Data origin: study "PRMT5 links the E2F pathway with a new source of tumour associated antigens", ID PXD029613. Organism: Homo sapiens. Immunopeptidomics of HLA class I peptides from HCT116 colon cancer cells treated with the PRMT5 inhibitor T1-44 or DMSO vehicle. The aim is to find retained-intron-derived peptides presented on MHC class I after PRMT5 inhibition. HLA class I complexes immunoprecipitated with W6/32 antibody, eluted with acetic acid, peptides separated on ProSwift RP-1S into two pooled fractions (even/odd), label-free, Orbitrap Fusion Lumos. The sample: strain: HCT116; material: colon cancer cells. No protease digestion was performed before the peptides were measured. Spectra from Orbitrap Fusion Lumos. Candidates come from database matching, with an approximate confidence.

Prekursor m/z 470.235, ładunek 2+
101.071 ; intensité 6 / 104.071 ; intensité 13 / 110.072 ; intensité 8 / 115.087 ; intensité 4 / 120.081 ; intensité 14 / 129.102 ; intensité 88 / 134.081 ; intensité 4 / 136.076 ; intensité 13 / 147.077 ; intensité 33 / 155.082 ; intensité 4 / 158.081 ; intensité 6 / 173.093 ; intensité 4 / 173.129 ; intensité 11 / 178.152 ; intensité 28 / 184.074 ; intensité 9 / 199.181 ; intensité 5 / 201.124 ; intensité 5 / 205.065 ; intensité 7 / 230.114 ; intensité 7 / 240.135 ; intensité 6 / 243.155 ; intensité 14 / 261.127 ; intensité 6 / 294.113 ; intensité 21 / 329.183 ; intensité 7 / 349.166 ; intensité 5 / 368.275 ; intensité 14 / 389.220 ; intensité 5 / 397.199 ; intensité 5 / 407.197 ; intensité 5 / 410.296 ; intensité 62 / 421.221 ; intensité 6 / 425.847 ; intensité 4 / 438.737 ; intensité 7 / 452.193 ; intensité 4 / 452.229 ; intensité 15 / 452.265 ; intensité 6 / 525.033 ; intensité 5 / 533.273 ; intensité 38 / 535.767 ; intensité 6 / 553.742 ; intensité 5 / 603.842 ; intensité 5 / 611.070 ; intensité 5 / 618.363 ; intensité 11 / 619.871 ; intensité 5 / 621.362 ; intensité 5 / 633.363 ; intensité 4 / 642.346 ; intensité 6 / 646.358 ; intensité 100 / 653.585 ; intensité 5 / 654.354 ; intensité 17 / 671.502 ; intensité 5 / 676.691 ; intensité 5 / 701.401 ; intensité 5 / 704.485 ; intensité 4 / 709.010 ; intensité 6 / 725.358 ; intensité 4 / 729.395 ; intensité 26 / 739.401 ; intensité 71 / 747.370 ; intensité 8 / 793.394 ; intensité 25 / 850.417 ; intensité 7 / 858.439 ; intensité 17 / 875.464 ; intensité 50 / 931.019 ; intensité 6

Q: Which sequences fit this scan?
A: KEAGFLM[Oxidation]GA
Chance of being right: 0.99
Not ruled out: -

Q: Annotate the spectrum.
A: 147.077 -> y2, 294.113 -> y3, 407.197 -> y4, 329.183 -> b3, 533.273 -> b5, 646.358 -> b6, 793.394 -> b7, 397.199 -> b7++, 850.417 -> b8, 230.114 -> y3-CH4SO, 747.370 -> y8-CH4SO, 240.135 -> b2-H2O, 729.395 -> b7-CH4SO, 618.363 -> a6, 389.220 -> int AGFL, 120.081 -> imm F

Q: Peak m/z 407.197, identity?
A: You are looking at y4 at m/z 407.197, which corresponds to the last 4 residues (LMGA), charge 1+.

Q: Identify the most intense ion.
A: The peak at m/z 646.358 belongs to b6, i.e. the first 6 residues (KEAGFL), charge 1+.